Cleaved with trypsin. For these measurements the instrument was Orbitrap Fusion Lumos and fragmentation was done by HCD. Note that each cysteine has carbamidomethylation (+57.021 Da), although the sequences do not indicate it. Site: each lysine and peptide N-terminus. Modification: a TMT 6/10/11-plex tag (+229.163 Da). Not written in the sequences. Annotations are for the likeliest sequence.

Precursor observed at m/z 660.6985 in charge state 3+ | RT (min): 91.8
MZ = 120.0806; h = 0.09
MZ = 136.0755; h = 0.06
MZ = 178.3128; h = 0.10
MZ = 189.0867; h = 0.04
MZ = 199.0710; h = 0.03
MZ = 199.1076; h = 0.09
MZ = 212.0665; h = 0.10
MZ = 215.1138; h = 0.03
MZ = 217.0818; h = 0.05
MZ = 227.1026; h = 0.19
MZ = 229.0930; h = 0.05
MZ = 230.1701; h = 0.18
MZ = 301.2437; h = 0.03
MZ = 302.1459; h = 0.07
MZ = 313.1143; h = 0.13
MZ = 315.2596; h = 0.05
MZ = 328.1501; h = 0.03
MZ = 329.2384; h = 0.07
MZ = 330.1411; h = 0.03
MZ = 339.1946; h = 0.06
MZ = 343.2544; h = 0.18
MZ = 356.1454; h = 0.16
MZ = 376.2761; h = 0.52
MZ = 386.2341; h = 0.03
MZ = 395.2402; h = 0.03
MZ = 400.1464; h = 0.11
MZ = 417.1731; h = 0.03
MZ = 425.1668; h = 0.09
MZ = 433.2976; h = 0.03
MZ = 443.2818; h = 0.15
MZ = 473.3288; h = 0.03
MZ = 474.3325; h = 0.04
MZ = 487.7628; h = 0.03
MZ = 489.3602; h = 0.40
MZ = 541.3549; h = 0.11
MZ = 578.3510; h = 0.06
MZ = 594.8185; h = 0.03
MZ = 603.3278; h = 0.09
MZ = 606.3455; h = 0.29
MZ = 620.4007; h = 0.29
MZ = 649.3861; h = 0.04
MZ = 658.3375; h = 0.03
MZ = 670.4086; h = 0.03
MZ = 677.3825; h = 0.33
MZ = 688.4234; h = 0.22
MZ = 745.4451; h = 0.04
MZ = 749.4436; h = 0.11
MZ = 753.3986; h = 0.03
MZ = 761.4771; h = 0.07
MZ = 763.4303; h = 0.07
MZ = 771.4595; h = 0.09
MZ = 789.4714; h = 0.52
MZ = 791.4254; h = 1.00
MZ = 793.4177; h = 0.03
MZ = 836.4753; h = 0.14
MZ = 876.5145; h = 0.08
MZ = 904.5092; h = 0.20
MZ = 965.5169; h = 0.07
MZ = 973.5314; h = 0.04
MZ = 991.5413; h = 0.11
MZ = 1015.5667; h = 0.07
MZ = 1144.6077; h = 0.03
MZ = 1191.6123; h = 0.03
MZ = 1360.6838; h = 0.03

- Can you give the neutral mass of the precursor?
  That works out to 1979.074 Da: (m/z − 1.00728) × 3.

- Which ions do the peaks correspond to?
  - immonium F, 120.0806
- tag ion, 230.1701
- a1, 315.2596
- TPE internal, 328.1501
- b1, 343.2544
- PEE internal, 356.1454
- y1, 376.2761
- y2, 489.3602
- b3, 541.3549
- y3, 620.4007
- b4-H2O, 670.4086
- b4, 688.4234
- y4, 749.4436
- a5, 761.4771
- b5-H2O, 771.4595
- b5, 789.4714
- y5, 836.4753
- y6, 965.5169
- b7, 1015.5667
- b8, 1144.6077
- y8, 1191.6123
- b10, 1360.6838

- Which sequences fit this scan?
    LPTFTPEESEMLK (99%)

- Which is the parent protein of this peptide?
  Beta-glucosidase 16 (BGLU16, Q9M1D0), residues 320 to 332 (shared; other genes: 2).

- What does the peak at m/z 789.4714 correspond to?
  Ion b5 is the peak at m/z 789.4714: the first 5 residues (LPTFT), charge 1+.

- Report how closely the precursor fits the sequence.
  Since the calculated m/z is 660.6970, the error works out to +2.3 ppm.